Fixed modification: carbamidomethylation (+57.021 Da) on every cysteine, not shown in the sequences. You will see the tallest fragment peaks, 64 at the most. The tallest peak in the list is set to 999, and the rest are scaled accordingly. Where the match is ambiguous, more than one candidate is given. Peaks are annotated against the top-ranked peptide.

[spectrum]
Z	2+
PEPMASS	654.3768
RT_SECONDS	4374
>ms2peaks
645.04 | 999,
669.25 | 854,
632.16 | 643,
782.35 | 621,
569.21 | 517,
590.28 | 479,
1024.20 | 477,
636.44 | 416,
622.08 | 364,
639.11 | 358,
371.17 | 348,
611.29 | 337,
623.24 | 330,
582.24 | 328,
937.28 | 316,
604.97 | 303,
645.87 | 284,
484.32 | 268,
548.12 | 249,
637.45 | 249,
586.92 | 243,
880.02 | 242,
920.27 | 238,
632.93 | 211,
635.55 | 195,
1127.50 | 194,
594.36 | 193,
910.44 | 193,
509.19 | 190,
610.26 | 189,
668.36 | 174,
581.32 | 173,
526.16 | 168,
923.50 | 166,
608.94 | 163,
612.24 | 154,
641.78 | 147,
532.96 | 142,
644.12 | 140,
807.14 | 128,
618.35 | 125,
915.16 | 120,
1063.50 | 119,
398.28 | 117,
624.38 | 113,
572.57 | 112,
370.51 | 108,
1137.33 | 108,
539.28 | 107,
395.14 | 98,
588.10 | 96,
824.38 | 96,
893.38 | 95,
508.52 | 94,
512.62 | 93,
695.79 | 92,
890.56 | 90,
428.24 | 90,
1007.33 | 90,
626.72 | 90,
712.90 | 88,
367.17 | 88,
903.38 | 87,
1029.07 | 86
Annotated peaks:
| m/z | ion |
|---|---|
| 371.17 | y3 +SMK(+6) |
| 669.25 | y6 +GQI |
| 782.35 | y7 +I |
| 910.44 | y8 +Q |
| 1024.20 | y9 +N |
| 512.62 | y9^2 |
| 569.21 | y10^2 +L |
| 604.97 | y11^2 +A |
| 526.16 | b5 |
| 639.11 | b6 +I |
| 824.38 | b8 +GQ |
| 937.28 | b9 +I |
| 509.19 | b5-17 |
| 920.27 | b9-17 |
| 1007.33 | b10-17 or y9-17 |
| 1137.33 | y10 or b11-18 |
| 645.04 | p-18^2 |
Peptide candidates:
1) VALNQIGQISMK(+6) (confident, 99%)
PTMs: a heavy SILAC label on K12
Molecular formula: C50[13C]6H100N16O17S
Monoisotopic mass: 1306.7374 Da
Precursor mass error: +1.2 ppm
Cleavages seen: 8 of 11
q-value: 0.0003
From protein: Ribosome-recycling factor, mitochondrial (Mrrf, Q9D6S7)
Measured neutral mass: 1306.739 Da
Order not shown by the fragments: G7-Q8, S10-K12

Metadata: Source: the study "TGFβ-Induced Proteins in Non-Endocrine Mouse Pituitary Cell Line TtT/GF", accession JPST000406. The analysed material came from Mus musculus. Sample conditions: strain: TtT/GF; material: cultured cells; silac mix: vehicle (light) and TGFβ (heavy); fraction: fraction 22. Enzymatic digestion was performed using trypsin. Acquisition instrument: LTQ Orbitrap. Fragment masses are of low resolution, good to about 0.5 m/z.